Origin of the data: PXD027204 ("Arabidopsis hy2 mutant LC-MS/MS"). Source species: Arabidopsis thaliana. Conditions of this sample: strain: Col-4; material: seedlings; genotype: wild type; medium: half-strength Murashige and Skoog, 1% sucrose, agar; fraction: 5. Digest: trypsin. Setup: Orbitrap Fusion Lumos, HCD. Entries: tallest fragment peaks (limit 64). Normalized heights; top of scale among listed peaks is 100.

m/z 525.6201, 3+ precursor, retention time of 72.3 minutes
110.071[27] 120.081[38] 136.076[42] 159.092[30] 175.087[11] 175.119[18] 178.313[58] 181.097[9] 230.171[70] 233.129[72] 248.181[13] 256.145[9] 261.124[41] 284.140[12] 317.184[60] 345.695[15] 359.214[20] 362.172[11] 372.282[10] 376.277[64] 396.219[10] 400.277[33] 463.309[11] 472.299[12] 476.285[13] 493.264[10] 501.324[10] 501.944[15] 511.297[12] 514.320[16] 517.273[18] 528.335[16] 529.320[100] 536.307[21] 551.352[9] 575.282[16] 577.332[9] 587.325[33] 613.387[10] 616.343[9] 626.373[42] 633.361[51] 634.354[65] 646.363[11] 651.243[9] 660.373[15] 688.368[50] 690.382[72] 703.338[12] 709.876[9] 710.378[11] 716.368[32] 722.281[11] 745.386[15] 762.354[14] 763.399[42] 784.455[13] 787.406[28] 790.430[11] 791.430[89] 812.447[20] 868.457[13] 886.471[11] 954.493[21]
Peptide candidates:
- [+229.1629]-GLEPWEGTSLTR (confidence 0.99)
Theoretical neutral mass: 1573.8303 Da
Matched intensity: 30%
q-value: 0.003
Assigned peaks:
159.092,imm(W)
175.119,y(1)
230.171,cleaved tag
372.282,a(2)
400.277,b(2)
476.285,y(4)
501.324,a(3)
529.320,b(3)
577.332,y(5)
616.343,y(6)-18
626.373,b(4)
634.354,y(6)
745.386,y(7)-18
763.399,y(7)
784.455,a(5)
812.447,b(5)